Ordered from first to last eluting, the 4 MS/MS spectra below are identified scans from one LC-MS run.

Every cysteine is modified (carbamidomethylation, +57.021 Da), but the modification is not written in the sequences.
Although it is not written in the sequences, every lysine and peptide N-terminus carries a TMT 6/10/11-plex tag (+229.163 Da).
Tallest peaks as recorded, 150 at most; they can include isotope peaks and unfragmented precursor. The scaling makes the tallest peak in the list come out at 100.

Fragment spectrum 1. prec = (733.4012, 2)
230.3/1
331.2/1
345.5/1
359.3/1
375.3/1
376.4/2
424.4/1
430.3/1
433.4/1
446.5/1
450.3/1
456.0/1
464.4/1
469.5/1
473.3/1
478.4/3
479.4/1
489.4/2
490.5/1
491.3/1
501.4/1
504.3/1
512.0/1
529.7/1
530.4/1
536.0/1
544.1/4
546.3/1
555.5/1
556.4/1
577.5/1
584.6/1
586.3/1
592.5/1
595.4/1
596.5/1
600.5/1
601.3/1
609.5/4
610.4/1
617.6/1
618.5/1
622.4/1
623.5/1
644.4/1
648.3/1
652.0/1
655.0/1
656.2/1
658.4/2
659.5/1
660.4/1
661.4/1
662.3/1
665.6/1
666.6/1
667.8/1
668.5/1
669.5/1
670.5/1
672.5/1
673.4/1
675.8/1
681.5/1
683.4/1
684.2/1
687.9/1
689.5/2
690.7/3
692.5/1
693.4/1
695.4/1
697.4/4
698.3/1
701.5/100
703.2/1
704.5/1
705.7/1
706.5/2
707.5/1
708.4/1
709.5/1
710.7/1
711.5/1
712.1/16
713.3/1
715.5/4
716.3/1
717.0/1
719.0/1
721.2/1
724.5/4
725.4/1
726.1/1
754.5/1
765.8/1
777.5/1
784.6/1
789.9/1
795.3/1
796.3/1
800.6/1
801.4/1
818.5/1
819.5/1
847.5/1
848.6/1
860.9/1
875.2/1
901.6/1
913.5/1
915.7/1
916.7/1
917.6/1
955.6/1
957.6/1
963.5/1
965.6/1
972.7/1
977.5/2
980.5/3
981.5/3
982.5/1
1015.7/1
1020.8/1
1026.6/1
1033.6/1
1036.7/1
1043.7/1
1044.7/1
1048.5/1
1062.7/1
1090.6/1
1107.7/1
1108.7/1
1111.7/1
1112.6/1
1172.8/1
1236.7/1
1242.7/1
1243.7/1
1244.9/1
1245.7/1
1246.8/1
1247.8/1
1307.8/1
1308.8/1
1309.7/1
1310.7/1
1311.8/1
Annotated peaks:
- y1, 376.4
- y2, 489.4
- y2 M+1, 490.5
- y4, 689.5
- precursor-H2O(2+), 724.5
Candidate: EAAM[Oxidation]EAEIK, probability 0.90
Formula: C57[13C]8H110N12[15N]2O21S
Mass error: -1.5 ppm
Cleavages seen: 3 of 8

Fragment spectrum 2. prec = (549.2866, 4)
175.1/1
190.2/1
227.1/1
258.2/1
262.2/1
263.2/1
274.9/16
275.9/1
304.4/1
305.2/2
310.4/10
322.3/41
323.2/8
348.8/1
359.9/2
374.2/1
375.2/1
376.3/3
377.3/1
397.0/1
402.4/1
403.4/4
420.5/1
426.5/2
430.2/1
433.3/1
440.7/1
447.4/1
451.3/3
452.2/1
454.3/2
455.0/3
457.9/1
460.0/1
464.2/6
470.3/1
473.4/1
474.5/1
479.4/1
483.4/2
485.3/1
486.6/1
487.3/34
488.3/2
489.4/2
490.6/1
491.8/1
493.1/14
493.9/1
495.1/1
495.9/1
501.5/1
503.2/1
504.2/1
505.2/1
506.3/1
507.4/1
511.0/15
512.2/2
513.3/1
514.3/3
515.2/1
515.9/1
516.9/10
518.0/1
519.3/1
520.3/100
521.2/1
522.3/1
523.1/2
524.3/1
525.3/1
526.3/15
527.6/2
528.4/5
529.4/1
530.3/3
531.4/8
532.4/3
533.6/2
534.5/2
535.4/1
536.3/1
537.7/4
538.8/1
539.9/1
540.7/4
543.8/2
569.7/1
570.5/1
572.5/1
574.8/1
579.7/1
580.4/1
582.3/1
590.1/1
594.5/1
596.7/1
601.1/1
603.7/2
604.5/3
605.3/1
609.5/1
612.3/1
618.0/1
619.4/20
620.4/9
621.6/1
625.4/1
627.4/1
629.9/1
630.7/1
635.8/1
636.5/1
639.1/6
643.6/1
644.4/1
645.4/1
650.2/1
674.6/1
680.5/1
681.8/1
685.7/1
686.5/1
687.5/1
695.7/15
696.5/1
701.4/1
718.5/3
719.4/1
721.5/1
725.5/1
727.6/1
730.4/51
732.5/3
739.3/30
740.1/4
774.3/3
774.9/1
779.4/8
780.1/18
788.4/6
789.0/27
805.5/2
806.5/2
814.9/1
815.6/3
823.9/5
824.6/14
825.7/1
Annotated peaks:
- y4(2+), 274.9
- y5(2+), 310.4
- y2, 322.3
- y3, 451.3
- y3 M+1, 452.2
- b11(3+), 493.1
- b12(3+), 526.3
- y4-H2O, 530.3
- y5, 619.4
- y5 M+1, 620.4
- b10(2+), 695.7
- y6, 718.5
- y6 M+1, 719.4
- b11(2+), 739.3
- b12-H2O(2+), 779.4
- y7, 805.5
- b13(2+), 823.9
Candidate: EEWHGHVTALSVAPEFR, probability 0.99
Formula: C97[13C]4H149N26[15N]O28
Mass error: +0.1 ppm
Cleavages seen: 6 of 16

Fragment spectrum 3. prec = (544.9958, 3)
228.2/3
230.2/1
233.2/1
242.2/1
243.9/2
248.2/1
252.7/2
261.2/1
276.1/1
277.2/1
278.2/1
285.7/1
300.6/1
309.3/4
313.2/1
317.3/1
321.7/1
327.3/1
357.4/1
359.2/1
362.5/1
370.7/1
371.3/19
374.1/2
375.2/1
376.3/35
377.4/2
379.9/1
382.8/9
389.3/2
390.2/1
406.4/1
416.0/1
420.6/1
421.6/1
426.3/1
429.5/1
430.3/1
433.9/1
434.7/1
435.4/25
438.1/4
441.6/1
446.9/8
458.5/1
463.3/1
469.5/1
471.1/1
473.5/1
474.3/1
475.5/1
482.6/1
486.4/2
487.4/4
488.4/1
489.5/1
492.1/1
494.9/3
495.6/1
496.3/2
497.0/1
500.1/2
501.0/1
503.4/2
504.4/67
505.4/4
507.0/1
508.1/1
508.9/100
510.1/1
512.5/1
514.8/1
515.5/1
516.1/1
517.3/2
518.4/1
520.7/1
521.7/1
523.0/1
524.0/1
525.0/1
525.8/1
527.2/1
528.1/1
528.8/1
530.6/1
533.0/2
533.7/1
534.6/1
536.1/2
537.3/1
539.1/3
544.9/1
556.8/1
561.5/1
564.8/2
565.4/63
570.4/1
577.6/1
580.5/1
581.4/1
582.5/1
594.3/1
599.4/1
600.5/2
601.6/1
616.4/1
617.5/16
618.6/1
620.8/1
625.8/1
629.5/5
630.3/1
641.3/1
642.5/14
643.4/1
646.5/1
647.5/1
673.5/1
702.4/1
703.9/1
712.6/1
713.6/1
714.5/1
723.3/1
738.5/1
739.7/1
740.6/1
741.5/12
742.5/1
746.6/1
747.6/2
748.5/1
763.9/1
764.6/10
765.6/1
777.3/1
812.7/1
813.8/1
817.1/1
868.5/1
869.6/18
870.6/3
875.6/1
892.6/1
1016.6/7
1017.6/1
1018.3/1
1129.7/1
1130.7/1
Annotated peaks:
- y3(2+), 309.3
- b5(2+), 371.3
- y1, 376.3
- y1 M+1, 377.4
- y4(2+), 382.8
- b6(2+), 435.4
- y5(2+), 446.9
- y2-H2O, 486.4
- b7-H2O(2+), 500.1
- y2, 504.4
- y2 M+1, 505.4
- b7(2+), 508.9
- precursor-H2O(3+), 539.1
- b8(2+), 565.4
- y3-NH3, 600.5
- y3-NH3 M+1, 601.6
- y3, 617.5
- y3 M+1, 618.6
- b9(2+), 629.5
- b4, 642.5
- b4 M+1, 643.4
- b5, 741.5
- b5 M+1, 742.5
- y4, 764.6
- y4 M+1, 765.6
- b6, 869.6
- b6 M+1, 870.6
- b7, 1016.6
- b7 M+1, 1017.6
Candidate: SPEVVQFLQK, probability 0.99
Formula: C70[13C]8H127N15[15N]2O20
Mass error: +0.2 ppm
Cleavages seen: 6 of 9

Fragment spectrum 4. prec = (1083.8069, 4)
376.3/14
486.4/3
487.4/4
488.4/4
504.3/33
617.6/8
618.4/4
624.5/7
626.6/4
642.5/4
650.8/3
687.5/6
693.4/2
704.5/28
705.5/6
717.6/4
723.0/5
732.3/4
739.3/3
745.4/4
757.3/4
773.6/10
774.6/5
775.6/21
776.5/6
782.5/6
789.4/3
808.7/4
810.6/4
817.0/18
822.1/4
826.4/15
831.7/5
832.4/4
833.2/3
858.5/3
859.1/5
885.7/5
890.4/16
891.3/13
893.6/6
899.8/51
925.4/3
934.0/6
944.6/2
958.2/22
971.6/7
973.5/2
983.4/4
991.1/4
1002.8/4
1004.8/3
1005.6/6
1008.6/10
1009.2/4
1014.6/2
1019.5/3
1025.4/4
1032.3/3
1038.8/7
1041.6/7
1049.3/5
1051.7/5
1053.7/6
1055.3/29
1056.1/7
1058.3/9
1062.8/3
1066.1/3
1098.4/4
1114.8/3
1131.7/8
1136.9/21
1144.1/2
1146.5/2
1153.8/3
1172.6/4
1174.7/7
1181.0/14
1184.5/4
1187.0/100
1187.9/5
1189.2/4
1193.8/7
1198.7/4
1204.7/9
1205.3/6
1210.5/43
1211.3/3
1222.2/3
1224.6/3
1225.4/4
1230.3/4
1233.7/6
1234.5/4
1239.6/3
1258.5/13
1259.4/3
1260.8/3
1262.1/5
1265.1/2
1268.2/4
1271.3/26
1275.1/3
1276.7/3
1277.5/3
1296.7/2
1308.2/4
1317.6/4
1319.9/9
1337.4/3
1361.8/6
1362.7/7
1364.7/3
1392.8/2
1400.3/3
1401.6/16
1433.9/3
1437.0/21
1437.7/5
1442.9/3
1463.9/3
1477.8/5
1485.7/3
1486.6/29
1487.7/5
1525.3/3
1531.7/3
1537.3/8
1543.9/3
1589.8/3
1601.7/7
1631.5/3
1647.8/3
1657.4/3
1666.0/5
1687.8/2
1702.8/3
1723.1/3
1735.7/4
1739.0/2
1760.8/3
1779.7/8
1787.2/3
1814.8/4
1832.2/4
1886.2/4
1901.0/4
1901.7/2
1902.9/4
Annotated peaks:
- y1, 376.3
- y2, 504.3
- y3, 617.6
- y3 M+1, 618.4
- y4, 704.5
- y4 M+1, 705.5
- b12-H2O(2+), 773.6
- y5, 775.6
- y5 M+1, 776.5
- b13-H2O(2+), 817.0
- b13(2+), 826.4
- b14-H2O(2+), 890.4
- b14(2+), 899.8
- b17(2+), 1055.3
- y8, 1131.7
- b18(2+), 1136.9
- y20-H2O(2+) or b31(3+), 1210.5
- b20(2+), 1258.5
- y10, 1361.8
- b23(2+), 1401.6
- b24(2+), 1437.0
- b25(2+), 1486.6
Candidate: LPLQQHETASQTSFPDVYNEGTQAVTEENIASLQK, probability 0.99
Formula: C183[13C]8H301N47[15N]2O65
Mass error: +0.5 ppm
Cleavages seen: 14 of 34

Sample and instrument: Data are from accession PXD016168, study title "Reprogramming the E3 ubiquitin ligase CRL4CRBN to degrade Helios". Sample from Homo sapiens. Sample details: run type: fraction series; strain: Jurkat; material: cells; health: T-cell acute lymphoblastic leukemia cell line; time: 4 hours; tmt channels: vehicle (DMSO) x3, ALV1 1 µM, ALV2 1 µM; fraction: 18. Protein digestion was performed with trypsin. Fragmentation was carried out by CID, with Orbitrap Fusion Lumos as the instrument. MS2 resolution: low (0.5 m/z tolerance).